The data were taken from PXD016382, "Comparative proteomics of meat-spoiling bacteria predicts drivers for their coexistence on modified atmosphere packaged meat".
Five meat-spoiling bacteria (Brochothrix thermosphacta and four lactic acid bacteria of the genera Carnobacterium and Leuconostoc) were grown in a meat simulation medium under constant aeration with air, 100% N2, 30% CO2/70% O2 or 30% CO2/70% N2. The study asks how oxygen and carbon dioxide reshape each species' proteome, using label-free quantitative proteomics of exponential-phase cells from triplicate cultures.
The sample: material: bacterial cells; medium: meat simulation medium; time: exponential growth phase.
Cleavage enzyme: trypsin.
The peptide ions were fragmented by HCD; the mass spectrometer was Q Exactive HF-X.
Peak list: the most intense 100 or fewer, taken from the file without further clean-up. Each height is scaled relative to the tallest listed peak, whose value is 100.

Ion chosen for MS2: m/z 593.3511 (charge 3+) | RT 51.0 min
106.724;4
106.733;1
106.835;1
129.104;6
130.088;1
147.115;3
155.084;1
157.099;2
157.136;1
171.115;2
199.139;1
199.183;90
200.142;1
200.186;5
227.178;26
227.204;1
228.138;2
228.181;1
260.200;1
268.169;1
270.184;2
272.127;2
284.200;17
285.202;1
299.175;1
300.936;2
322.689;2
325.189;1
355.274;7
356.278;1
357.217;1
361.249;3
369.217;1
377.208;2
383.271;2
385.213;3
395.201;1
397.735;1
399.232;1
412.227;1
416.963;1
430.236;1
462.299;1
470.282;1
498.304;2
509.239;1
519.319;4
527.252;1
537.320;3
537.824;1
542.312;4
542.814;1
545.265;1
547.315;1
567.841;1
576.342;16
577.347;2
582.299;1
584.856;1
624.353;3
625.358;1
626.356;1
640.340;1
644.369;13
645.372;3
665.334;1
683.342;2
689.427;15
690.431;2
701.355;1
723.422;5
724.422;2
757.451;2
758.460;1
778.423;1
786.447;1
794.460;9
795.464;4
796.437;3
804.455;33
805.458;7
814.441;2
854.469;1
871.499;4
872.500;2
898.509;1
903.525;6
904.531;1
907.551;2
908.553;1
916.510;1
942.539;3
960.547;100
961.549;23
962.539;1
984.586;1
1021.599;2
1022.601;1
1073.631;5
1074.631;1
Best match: KGVNAPGVAINLPGITEK
Posterior probability: 0.90
Modifications: none | Formula: C79H136N22O24 | Calculated monoisotopic mass: 1777.0098 Da | Intensity explained: 15% | Backbone bonds with an ion: 10 of 17 | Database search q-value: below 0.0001 | Protein: Pyruvate kinase (pyk, A0AB35G0F5) | Position in protein: 157-174 | Protein's organism: Leuconostoc gelidum | Observed mass: 1777.031 Da
Fragment annotation: 129.104 y1-H2O, 130.088 y1-NH3, 147.115 y1, 268.169 b3-NH3, 322.689 y6²⁺, 377.208 y3, 397.735 b9²⁺, 470.282 b5, 547.315 y5, 567.841 b12²⁺, 624.353 b7, 625.358 b7+i, 626.356 y6-H2O, 644.369 y6, 645.372 y6+i, 723.422 b8, 724.422 b8+i, 757.451 y7, 758.460 y7+i, 794.460 b9, 795.464 b9+i, 854.469 y8-NH3, 871.499 y8, 872.500 y8+i, 907.551 b10, 908.553 b10+i, 984.586 y9, 1021.599 b11, 1022.601 b11+i